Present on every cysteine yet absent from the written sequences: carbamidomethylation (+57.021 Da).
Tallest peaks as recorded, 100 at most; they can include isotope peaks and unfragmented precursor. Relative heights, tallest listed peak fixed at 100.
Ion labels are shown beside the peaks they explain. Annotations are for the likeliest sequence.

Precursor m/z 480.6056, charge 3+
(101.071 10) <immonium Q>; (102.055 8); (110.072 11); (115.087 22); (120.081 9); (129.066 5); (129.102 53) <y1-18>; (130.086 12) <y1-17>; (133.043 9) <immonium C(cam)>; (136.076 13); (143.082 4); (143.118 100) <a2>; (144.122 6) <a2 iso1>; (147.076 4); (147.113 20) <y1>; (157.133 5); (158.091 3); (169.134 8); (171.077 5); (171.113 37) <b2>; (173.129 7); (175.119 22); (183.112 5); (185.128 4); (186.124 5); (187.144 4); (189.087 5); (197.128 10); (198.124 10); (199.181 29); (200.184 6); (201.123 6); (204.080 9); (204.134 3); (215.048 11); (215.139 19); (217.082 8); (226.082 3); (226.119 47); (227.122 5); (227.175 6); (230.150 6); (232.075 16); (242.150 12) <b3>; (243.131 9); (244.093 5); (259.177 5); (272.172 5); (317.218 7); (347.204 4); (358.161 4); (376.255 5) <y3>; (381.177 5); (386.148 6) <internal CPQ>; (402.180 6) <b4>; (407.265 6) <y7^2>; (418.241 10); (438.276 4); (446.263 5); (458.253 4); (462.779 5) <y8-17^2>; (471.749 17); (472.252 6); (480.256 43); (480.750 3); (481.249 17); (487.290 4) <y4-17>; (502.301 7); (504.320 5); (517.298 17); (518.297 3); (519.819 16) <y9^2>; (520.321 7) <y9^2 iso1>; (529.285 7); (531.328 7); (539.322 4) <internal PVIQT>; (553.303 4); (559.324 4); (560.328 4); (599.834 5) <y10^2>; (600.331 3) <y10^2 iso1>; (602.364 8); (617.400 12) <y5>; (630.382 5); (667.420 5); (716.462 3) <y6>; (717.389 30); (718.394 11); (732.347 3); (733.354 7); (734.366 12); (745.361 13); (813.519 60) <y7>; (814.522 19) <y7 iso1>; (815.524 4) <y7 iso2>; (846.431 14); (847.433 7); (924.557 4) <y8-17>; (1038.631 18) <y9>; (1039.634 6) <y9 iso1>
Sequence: GLACPQPVIQTKK
How sure: 99%
Could also be: nothing close
Precursor error: -1.1 ppm
Explained intensity: 40%
Bonds covered: 8 of 12
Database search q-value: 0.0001
Observed mass: 1438.795 Da
Likely also present: IEDALAATR [z=2] - 175.119 -> y1; 243.131 -> b2; 347.204 -> y3; 358.161 -> b3; 418.241 -> y4; 531.328 -> y5; 602.364 -> y6; 717.389 -> y7; 846.431 -> y8

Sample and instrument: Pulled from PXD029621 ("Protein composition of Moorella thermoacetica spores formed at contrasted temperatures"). Taxon: Moorella thermoacetica ATCC 39073. Recorded for this sample: strain: ATCC 39073; material: spores; treatment: sporulation at 55 °C; medium: meat liver agar; extract: total spore protein extract. For digestion, trypsin was used. Data were collected with HCD fragmentation on Exactive Plus.